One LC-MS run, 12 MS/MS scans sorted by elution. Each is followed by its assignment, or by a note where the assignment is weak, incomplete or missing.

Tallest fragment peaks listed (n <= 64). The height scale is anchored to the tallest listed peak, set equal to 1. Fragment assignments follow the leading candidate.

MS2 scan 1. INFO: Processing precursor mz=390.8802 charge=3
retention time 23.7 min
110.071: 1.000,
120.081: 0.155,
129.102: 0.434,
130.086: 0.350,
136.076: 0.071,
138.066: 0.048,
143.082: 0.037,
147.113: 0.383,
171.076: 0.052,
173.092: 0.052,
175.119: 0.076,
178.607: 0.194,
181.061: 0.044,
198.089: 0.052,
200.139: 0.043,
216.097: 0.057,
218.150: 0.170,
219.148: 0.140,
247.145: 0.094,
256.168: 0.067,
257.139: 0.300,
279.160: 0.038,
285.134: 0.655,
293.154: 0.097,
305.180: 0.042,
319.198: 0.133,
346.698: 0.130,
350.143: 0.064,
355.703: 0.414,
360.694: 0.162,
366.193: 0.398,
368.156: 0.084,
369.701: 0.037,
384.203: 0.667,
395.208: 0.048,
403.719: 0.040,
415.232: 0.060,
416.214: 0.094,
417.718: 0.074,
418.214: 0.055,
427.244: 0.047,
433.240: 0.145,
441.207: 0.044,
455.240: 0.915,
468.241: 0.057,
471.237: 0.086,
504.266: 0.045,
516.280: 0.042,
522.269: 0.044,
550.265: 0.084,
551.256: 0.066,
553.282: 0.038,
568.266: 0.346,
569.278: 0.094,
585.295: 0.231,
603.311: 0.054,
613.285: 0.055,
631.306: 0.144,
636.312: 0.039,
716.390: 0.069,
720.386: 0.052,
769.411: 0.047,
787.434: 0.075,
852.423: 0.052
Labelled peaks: 110.071 is imm H | 120.081 is imm F | 129.102 is y1-H2O | 130.086 is y1-NH3 | 143.082 is internal-ST[Dehydrated]-CO | 147.113 is y1 | 171.076 is internal-ST[Dehydrated] | 173.092 is internal-TA | 198.089 is internal-T[Dehydrated]N | 200.139 is y2-H2O | 216.097 is internal-NT | 218.150 is y2 | 219.148 is internal-FV-CO | 247.145 is internal-FV | 257.139 is a2 | 285.134 is b2 | 293.154 is y6-H2O^2+ | 319.198 is y3 | 360.694 is b7-H2O^2+ | 366.193 is b3-H2O | 369.701 is b7^2+ | 384.203 is b3 | 415.232 is y4-H2O | 416.214 is y4-NH3 | 417.718 is b8-H2O^2+ | 427.244 is a4 | 433.240 is y4 | 455.240 is b4 | 468.241 is b9-H2O^2+ | 516.280 is y5 | 585.295 is y6-H2O | 603.311 is y6 | 716.390 is y7 | 720.386 is b7-H2O | 787.434 is y8
Peptide call: HFVALST[Dehydrated]NTAK, probability 80%; else HFVALS[Dehydrated]TNTAK, probability 10%
Too few site-determining ions to place the modification firmly.

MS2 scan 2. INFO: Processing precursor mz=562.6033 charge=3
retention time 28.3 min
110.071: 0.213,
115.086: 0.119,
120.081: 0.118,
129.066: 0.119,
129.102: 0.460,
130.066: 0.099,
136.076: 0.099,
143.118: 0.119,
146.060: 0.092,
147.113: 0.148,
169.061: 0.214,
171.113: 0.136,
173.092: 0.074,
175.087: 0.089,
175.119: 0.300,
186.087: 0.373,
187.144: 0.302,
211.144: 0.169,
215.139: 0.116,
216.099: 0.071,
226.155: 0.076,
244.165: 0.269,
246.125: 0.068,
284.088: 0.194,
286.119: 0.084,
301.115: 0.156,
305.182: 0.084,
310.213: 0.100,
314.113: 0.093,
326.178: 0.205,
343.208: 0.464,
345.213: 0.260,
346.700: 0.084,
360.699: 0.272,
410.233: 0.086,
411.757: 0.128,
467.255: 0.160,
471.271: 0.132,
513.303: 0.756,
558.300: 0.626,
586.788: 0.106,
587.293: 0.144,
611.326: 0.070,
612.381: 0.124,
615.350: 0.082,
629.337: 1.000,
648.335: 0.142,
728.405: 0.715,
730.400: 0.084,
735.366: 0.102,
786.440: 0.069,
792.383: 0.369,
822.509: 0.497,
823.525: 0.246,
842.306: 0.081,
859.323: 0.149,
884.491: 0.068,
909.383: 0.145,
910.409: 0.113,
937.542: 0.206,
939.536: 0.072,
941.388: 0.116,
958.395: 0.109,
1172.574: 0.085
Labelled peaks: 175.119 is y1 | 246.125 is a2 | 301.115 is internal-QDG | 326.178 is y3-NH3 | 343.208 is y3 | 471.271 is y4 | 558.300 is y5 | 611.326 is y6-H2O | 629.337 is y6 | 728.405 is y7 | 842.306 is b8-NH3 | 859.323 is b8 | 884.491 is y9 | 958.395 is b9
Peptide call: AW[Oxidation]GNNQDGVVASQPAR, probability 70%

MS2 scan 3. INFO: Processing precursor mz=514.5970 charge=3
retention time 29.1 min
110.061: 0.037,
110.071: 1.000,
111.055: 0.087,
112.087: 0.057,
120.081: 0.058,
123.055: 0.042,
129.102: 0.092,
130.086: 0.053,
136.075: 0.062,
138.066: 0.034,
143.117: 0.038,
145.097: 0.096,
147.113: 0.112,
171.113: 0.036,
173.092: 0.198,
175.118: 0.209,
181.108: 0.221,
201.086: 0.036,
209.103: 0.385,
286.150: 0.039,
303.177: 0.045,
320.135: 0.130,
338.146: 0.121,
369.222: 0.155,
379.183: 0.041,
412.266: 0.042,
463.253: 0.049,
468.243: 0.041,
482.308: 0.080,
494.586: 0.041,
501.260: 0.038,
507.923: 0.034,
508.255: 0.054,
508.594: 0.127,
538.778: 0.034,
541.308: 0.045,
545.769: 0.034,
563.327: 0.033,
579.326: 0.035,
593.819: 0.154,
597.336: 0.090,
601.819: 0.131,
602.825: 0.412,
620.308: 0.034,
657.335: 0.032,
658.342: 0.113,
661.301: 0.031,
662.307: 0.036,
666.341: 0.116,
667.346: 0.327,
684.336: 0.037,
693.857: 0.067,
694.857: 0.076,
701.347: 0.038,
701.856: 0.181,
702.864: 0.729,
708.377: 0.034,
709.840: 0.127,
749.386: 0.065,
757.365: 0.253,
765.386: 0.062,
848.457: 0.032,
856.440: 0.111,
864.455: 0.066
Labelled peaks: no ion series assigned
Peptide call: unassigned

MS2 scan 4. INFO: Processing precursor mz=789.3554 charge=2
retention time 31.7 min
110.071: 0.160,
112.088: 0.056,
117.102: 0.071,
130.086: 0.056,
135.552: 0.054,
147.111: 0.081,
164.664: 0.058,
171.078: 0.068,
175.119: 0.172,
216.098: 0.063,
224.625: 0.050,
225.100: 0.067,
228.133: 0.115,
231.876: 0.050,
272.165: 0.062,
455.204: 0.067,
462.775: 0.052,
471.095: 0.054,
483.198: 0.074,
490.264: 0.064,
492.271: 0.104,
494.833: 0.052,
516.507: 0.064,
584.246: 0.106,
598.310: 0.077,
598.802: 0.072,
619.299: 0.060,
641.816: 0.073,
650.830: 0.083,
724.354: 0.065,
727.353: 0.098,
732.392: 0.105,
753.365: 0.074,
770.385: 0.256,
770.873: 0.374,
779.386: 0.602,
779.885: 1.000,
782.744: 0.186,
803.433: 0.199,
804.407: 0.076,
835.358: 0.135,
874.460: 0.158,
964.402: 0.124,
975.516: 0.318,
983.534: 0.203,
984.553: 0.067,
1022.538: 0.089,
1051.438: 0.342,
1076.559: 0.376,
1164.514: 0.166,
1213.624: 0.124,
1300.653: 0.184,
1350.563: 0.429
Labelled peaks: 112.088 is imm R-NH3 | 175.119 is y1 | 228.133 is b2 | 835.358 is y8 | 964.402 is y9 | 1051.438 is y10 | 1164.514 is y11 | 1350.563 is y13
Peptide call: VQGELSESNCGAMPR, probability 90%
Elemental formula: C62H104N20O24S2 | Theoretical neutral mass: 1576.6974 Da | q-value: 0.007

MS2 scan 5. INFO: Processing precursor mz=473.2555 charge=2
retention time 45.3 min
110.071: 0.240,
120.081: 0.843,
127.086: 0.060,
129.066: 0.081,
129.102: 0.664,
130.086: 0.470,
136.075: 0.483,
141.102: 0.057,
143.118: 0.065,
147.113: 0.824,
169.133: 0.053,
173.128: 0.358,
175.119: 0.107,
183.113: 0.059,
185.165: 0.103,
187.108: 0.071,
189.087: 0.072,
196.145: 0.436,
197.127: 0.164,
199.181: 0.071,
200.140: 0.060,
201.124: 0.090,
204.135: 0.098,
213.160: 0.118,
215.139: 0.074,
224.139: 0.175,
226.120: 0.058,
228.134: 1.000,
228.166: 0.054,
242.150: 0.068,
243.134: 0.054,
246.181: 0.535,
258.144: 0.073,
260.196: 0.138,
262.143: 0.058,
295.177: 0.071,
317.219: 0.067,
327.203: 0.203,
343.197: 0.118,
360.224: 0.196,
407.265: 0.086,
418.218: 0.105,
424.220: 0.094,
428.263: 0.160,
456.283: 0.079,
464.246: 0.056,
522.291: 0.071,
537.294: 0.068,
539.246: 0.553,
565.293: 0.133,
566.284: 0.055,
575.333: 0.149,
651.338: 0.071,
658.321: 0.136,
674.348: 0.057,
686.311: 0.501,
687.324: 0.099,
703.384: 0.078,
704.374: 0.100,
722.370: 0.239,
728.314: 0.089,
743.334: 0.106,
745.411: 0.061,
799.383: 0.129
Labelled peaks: 120.081 is imm F | 129.102 is y1-H2O | 130.086 is y1-NH3 | 147.113 is y1 | 224.139 is b2-H2O | 242.150 is b2 | 260.196 is y2 | 295.177 is b3-H2O | 407.265 is y3 | 424.220 is b4 | 464.246 is parent-H2O^2+ | 522.291 is y4 | 539.246 is b5 | 658.321 is a6 | 686.311 is b6
Peptide call: QLAE[Dehydrated]DFLK, probability 25%

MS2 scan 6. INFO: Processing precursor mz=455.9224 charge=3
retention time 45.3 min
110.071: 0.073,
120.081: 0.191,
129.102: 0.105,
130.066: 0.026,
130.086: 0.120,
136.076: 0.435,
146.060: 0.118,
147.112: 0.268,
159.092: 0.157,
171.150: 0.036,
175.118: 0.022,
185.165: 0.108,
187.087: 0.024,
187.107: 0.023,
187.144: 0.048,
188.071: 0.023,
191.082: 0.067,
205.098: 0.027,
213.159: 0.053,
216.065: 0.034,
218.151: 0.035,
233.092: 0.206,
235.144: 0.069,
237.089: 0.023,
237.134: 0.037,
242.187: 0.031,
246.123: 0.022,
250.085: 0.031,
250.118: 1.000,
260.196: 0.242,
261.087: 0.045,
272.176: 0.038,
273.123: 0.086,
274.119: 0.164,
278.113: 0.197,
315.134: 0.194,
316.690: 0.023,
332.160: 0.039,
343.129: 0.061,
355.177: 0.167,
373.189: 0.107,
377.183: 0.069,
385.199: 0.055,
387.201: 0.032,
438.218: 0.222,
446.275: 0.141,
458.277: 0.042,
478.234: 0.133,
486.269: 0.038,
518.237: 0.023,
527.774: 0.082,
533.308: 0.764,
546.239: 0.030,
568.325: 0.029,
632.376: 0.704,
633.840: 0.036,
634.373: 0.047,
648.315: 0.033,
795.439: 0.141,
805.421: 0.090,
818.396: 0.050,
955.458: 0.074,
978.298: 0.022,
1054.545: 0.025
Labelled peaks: 110.071 is imm H | 120.081 is imm F | 129.102 is y1-H2O | 130.086 is y1-NH3 | 147.112 is y1 | 185.165 is a2 | 213.159 is b2 | 218.151 is y2 | 478.234 is y9^2+ | 527.774 is y10^2+ | 633.840 is y12^2+ | 818.396 is y8 | 955.458 is y9 | 1054.545 is y10
Peptide call: VLVVHDGFE[Dehydrated]GLAK, probability 35%; else VLVVHD[Dehydrated]GFEGLAK, probability 35%
Too few site-determining ions to place the modification firmly.

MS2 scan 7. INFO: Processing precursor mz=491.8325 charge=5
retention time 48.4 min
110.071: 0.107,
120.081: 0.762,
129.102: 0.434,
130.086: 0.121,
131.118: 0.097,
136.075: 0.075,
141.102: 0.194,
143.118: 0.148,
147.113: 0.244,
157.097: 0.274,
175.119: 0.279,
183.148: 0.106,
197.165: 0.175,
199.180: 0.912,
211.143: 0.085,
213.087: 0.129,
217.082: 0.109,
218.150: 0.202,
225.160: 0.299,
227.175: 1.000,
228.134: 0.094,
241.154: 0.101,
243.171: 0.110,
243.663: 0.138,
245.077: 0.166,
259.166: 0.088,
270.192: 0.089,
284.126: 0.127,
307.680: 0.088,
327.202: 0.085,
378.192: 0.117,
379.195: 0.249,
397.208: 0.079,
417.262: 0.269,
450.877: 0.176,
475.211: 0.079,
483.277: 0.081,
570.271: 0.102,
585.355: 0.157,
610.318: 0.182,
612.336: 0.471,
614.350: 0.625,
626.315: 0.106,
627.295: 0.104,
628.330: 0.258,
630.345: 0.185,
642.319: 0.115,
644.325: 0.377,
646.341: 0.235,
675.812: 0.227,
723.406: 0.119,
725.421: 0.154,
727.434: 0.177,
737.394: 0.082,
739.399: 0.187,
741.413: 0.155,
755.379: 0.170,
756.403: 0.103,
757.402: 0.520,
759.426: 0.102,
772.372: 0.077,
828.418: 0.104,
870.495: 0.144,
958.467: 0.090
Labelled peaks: 110.071 is imm H | 120.081 is imm F | 129.102 is y1-H2O | 130.086 is y1-NH3 | 147.113 is y1 | 218.150 is y2 | 270.192 is b2 | 417.262 is b3 | 450.877 is y12^3+ | 585.355 is b5 | 627.295 is y11^2+ | 675.812 is y12^2+ | 958.467 is b8
Peptide call: LRFPAEDEFPDLSSHNNHMAK, probability 75%; else LRFPAEDEFPDLSAHNNHM[Oxidation]AK, probability 5%

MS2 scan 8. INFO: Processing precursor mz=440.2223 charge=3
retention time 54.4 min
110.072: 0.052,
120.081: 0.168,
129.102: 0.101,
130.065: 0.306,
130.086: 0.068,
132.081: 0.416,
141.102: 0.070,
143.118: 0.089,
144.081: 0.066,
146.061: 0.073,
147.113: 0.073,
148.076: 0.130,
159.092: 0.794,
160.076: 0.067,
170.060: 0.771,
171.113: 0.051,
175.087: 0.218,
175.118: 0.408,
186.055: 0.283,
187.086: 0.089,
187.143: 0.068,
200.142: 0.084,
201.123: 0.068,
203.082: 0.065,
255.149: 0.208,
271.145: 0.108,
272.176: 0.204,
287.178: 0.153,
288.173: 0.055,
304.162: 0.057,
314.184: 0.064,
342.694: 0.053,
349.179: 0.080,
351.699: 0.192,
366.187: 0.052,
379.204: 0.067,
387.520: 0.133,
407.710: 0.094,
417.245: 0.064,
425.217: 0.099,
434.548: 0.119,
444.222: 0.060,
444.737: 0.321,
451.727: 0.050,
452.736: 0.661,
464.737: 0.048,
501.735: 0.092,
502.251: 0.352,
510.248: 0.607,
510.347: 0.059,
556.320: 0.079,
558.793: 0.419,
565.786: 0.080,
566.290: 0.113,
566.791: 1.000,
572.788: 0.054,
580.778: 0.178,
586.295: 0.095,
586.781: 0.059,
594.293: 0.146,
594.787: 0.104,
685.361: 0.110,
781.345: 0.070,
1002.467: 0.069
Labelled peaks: 159.092 is imm W | 175.118 is y1 | 272.176 is a2 | 287.178 is y4^2+ | 304.162 is y2 | 342.694 is y5-H2O^2+ | 351.699 is y5^2+ | 417.245 is y3 | 434.548 is parent-NH3^3+ | 444.222 is y6-NH3^2+ | 452.736 is y6^2+ | 501.735 is y7-NH3^2+ | 510.248 is y7^2+ | 556.320 is y4-NH3 | 566.791 is y8^2+ | 685.361 is y5-NH3 | 1002.467 is y7-NH3
Peptide call: WIDW[Oxidation]ERLER, probability 70%

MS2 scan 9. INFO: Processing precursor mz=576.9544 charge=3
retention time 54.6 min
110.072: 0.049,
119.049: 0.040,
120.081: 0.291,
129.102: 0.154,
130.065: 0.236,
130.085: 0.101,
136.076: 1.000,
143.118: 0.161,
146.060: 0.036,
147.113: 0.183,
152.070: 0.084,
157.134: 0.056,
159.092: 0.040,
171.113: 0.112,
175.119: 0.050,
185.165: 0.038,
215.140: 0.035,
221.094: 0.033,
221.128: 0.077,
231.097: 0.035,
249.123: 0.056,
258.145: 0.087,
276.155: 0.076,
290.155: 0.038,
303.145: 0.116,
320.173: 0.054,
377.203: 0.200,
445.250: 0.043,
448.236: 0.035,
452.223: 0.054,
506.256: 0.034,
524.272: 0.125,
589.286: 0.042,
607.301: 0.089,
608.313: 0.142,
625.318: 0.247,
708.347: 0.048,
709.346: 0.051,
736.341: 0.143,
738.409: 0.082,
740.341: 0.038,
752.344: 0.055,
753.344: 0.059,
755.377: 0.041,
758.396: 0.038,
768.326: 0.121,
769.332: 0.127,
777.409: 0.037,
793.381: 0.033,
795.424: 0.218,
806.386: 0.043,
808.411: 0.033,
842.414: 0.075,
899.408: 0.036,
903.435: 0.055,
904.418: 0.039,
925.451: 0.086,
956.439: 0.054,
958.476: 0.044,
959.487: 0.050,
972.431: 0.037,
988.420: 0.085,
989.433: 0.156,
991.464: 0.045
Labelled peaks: 120.081 is imm F | 136.076 is imm Y | 143.118 is a2 | 171.113 is b2 | 175.119 is y1 | 445.250 is y4 | 608.313 is y5 | 755.377 is y6 | 806.386 is y15-NH3^2+ | 842.414 is y7 | 925.451 is y8-CH4SO | 956.439 is b10-NH3 | 972.431 is y8-NH3 | 989.433 is y8
Peptide call: VAVGPN[Deamidated]TVM[Oxidation]SFYNGVR with an M+1 precursor, probability 40%; else VAVGPNTVM[Oxidation]SFYNGVR with an M+2 precursor, probability 40%
The 1 Da shift has two readings: isotope or deamidation.

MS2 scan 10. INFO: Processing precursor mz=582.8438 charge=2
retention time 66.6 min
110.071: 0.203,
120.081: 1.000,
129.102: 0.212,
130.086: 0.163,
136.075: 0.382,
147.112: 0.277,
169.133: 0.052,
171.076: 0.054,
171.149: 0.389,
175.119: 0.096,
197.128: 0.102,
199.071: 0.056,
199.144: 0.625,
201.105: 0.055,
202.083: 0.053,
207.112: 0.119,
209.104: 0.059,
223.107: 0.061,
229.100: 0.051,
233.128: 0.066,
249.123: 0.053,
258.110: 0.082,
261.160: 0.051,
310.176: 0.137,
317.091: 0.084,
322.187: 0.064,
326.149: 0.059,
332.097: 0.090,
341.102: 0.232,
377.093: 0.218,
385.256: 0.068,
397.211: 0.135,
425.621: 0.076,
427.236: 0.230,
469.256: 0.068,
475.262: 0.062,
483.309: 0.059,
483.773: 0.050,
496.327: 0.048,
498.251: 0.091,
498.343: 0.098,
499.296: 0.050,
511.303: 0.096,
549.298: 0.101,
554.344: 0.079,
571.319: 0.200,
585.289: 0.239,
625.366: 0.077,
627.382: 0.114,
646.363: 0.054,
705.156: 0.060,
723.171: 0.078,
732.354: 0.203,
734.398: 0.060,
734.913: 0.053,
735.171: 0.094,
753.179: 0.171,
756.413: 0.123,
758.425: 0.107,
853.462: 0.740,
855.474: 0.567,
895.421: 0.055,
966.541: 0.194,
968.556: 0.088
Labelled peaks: 171.149 is a2 | 175.119 is y1 | 199.144 is b2 | 385.256 is y3 | 427.236 is y7^2+ | 475.262 is y8-NH3^2+ | 483.773 is y8^2+ | 498.343 is y4 | 756.413 is y6 | 853.462 is y7 | 966.541 is y8
Peptide call: VVLPM[Oxidation]E[Dehydrated]LPIR, probability 85%
Elemental formula: C54H93N13O13S | Theoretical neutral mass: 1163.6737 Da | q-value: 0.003

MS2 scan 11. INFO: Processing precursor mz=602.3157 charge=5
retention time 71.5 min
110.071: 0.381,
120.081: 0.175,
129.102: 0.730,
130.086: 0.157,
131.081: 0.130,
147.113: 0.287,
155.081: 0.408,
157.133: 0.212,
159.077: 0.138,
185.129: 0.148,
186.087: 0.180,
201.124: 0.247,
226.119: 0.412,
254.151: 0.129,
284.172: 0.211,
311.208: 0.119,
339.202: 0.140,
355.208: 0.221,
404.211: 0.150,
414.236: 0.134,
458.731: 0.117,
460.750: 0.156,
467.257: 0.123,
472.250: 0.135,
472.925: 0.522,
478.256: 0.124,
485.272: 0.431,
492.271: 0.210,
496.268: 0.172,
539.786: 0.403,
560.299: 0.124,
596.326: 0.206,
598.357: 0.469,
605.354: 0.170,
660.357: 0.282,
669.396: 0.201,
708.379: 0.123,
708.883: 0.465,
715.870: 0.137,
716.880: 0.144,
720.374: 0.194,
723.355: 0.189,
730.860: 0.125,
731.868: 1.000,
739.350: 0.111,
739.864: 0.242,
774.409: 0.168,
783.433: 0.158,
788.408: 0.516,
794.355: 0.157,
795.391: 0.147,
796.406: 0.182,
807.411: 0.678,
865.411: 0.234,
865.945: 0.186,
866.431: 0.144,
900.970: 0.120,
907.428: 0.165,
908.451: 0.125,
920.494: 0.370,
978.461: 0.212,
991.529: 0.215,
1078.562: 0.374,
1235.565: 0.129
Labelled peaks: no ion series assigned
Peptide call: no peptide assigned

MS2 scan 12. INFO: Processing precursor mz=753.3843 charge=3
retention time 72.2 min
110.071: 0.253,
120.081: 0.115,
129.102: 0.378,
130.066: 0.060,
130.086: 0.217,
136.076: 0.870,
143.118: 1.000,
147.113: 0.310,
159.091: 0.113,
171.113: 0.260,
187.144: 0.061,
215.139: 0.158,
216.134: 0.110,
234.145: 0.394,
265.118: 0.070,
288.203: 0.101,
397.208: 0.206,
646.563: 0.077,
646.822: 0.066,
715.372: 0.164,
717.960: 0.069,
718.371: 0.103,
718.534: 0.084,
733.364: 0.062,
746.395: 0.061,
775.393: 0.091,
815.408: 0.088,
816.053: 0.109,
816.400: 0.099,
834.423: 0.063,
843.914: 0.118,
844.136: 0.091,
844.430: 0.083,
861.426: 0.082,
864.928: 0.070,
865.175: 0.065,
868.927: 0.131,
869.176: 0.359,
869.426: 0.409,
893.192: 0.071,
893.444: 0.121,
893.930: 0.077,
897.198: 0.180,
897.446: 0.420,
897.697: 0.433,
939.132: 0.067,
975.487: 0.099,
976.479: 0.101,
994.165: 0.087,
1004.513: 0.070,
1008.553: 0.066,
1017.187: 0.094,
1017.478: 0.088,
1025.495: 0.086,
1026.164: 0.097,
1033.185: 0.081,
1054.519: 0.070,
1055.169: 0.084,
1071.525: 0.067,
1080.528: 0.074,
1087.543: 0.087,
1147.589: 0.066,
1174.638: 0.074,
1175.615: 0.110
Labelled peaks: 120.081 is imm F | 129.102 is y1-H2O | 130.086 is y1-NH3 | 147.113 is y1 | 216.134 is y2-H2O | 234.145 is y2 | 816.400 is y19^2+ | 864.928 is y20^2+ | 869.426 is b10
Peptide call: ASSSVPPATAPAAAGGPGPGFGFASK with an M+1 precursor, probability 40%; else KVPEKEEENISVASHHPEAK, probability 10%
Different peptides fit this precursor.

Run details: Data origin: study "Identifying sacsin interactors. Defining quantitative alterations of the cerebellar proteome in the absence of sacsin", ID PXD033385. The study covers Homo sapiens and Mus musculus. The sample: strain: C57BL/6; material: cerebellum; genotype: Sacs knockout; extract: whole tissue lysate (8 M urea); method: Orbitrap Exploris 480. Proteolytic enzyme: trypsin. Fragmentation: HCD.